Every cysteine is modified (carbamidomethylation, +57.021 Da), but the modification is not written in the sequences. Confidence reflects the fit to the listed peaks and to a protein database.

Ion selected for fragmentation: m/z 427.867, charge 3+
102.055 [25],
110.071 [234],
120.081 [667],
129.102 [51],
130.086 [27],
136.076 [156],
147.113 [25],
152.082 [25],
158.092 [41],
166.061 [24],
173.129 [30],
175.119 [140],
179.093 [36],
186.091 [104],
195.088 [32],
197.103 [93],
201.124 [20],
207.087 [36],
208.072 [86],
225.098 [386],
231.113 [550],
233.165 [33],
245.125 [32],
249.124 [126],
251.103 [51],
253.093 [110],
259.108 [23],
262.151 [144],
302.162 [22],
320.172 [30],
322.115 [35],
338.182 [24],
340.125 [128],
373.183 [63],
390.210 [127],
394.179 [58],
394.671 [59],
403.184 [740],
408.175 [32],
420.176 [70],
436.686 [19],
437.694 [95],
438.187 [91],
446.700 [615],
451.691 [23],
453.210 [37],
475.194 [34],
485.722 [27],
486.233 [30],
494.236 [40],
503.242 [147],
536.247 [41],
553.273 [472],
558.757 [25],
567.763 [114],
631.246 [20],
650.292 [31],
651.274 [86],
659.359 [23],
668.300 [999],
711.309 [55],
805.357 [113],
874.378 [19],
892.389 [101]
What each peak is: y1 at 175.119, y2 at 262.151, y4 at 553.273, y5 at 668.300, y6 at 805.357, y6^2 at 403.184, y8^2 at 503.242, b7 at 892.389, b7^2 at 446.700, y1-NH3 at 158.092, y2-NH3 at 245.125, y3-NH3 at 373.183, y4-NH3 at 536.247, y5-H2O at 650.292, y5-NH3 at 651.274, y6-H2O^2 at 394.179, y6-NH3^2 at 394.671, y7-NH3^2 at 438.187, y8-H2O^2 at 494.236, b2-H2O at 259.108, b6-H2O at 711.309, b7-H2O at 874.378, b7-H2O^2 at 437.694, a1 at 102.055, a2 at 249.124, int LS-CO at 173.129, int SH-CO at 197.103, int LS at 201.124, int SH-H2O at 207.087, int SH at 225.098, int HD at 253.093, int LSH-H2O at 320.172, int SHD-H2O at 322.115, int LSH at 338.182, int SHD at 340.125, int LSHD at 453.210, Imm-H at 110.071, Imm-F at 120.081, Imm-Y at 136.076
Rank 1: EFLSHDYQSR
Match confidence: secure, 99%
Explained intensity: 80% | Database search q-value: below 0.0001 | Stretches of unproven order: E1-F2, L3-S4

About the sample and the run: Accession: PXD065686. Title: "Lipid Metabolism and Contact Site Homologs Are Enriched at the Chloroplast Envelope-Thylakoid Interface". Sample organism: Lathyrus oleraceus. Sample conditions: material: chloroplast membrane fraction; extract: sucrose gradient membrane fraction, in-gel tryptic digest. Enzyme used for proteolysis: trypsin. The instrument in this experiment was Orbitrap Eclipse.